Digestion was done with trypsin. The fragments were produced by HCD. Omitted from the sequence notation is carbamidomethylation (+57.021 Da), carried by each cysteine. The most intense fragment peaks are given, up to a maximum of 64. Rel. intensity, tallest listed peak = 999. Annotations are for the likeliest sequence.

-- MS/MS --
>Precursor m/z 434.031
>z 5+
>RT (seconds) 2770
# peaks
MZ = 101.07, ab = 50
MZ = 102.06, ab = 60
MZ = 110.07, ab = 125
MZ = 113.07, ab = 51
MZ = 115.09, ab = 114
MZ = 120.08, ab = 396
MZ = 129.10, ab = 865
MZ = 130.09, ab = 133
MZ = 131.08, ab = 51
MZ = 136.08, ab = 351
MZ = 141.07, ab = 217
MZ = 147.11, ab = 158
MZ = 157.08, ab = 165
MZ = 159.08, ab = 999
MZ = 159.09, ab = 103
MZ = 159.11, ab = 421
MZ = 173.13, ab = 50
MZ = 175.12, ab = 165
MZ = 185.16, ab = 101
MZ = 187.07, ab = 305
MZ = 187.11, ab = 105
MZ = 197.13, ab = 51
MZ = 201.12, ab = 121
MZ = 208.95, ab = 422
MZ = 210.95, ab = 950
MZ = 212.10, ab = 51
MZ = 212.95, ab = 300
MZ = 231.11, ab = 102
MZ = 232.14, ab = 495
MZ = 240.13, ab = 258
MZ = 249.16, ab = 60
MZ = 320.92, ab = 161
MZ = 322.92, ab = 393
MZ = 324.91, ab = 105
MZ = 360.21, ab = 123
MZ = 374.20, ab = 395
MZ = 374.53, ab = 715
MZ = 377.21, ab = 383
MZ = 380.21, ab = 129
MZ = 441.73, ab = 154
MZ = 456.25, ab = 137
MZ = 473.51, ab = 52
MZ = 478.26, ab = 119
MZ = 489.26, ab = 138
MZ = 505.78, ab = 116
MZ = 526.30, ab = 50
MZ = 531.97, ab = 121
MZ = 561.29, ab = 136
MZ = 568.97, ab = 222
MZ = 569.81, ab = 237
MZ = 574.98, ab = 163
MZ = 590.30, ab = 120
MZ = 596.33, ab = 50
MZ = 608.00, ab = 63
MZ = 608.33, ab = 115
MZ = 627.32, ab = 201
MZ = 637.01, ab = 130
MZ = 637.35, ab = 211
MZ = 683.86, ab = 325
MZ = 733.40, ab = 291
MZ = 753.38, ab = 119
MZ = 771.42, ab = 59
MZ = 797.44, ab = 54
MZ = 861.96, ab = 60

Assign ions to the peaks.
101.07: imm(Q), 102.06: imm(E), 110.07: imm(H), 159.08: a2, 175.12: y1, 187.07: b2, 232.14: y2, 377.21: y6²⁺, 380.21: y9³⁺, 441.73: y7²⁺, 489.26: y12³⁺, 505.78: y8²⁺, 531.97: y13³⁺, 561.29: y9-NH3²⁺, 569.81: y9²⁺, 574.98: y14³⁺, 608.00: y15³⁺, 608.33: y15³⁺+i, 627.32: y10²⁺, 637.01: y16³⁺, 637.35: y16³⁺+i, 683.86: y11²⁺, 733.40: y12²⁺, 797.44: y13²⁺, 861.96: y14²⁺

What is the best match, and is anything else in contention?
DAASVEKVLDQKEHRLDGR - firm

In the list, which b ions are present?
b2.